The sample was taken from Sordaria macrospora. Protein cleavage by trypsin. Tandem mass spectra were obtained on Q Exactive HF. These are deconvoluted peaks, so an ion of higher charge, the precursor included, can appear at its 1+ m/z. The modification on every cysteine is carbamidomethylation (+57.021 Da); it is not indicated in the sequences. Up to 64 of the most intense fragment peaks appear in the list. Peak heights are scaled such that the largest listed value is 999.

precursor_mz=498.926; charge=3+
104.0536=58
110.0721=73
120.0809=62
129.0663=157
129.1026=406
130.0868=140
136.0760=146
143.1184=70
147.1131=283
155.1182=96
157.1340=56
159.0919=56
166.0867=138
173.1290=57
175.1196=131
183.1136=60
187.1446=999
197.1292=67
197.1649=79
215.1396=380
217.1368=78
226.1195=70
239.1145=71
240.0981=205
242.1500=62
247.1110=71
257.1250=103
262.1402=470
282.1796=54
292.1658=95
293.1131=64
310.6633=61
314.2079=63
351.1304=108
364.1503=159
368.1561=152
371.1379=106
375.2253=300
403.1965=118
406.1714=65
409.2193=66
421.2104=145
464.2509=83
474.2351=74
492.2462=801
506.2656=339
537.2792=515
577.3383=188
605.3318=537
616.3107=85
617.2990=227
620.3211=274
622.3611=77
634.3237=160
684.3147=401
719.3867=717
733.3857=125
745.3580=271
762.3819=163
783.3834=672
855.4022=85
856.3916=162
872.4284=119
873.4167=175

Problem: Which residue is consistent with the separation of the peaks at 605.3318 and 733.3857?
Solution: Gap 128.0539: glutamine (Q), residue mass 128.0586.

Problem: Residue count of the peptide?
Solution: 12 amino acid residues.

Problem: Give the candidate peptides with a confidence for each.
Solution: {"KYEAIQQQMLDK": 0.99}

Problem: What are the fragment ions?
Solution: 492.2462 (b4) | 605.3318 (b5) | 262.1402 (y2) | 129.1026 (y1-18) | 506.2656 (y4) | 375.2253 (y3) | 147.1131 (y1) | 745.3580 (y6-17) | 617.2990 (y5-17) | 577.3383 (a5) | 873.4167 (y7-17) | 762.3819 (y6) | 634.3237 (y5) | 364.1503 (YEA internal) | 136.0760 (imm. Y) | 421.2104 (b3) | 130.0868 (y1-17) | 733.3857 (b6) | 872.4284 (y7-18) | 403.1965 (b3-18) | 292.1658 (b2) | 616.3107 (y5-18) | 464.2509 (a4) | 474.2351 (b4-18) | 104.0536 (imm. M)

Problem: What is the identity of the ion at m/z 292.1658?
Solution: m/z: 292.1658 | Ion: b2 | Description: the first 2 residues (KY), charge 1+

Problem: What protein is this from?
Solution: V-type proton ATPase catalytic subunit A (SMACR_07533, A0A8S8ZUJ3), residues 812 to 823.

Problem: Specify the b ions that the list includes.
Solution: b2, b3, b4, b5 and b6.

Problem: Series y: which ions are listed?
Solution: y1, y2, y3, y4, y5 and y6.